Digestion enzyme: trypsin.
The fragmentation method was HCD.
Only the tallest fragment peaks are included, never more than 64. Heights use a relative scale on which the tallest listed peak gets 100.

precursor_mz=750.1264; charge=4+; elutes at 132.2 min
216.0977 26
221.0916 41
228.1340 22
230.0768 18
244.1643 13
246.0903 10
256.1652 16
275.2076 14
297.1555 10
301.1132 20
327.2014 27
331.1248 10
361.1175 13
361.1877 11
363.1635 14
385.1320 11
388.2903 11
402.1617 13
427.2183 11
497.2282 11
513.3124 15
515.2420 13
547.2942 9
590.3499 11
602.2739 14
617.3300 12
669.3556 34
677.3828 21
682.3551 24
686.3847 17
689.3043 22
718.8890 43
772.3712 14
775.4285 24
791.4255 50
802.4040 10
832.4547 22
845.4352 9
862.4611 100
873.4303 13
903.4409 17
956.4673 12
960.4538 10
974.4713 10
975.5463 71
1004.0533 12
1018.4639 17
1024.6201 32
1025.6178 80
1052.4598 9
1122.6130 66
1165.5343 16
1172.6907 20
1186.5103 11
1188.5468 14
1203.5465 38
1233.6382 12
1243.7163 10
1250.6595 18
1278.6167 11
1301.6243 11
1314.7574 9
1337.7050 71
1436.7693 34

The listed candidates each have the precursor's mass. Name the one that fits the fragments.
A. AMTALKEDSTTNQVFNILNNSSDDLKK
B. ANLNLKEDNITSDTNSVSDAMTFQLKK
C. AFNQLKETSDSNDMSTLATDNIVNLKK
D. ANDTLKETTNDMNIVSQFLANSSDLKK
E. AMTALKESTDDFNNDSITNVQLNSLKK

D

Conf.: 99%
Marked peaks:
862.4611: y8
1337.7050: y12
975.5463: y9
1122.6130: y10
791.4255: y7
718.8890: y13++
1203.5465: b11
1436.7693: y13
669.3556: y12++
327.2014: internal-NIV
216.0977: internal-TN
775.4285: y14++
228.1340: internal-NI
832.4547: y15++
677.3828: y6
301.1132: b3
230.0768: internal-ND
1250.6595: y11
602.2739: b11++
363.1635: internal-SQF
275.2076: y2
515.2420: b5
361.1175: internal-NDM
402.1617: b4
873.4303: b8
617.3300: y11-NH3++
956.4673: b9-H2O
1233.6382: y11-NH3
1186.5103: b11-NH3
388.2903: y3
385.1320: b4-NH3
590.3499: y5
246.0903: internal-MN
331.1248: internal-NDT
974.4713: b9
845.4352: y8-NH3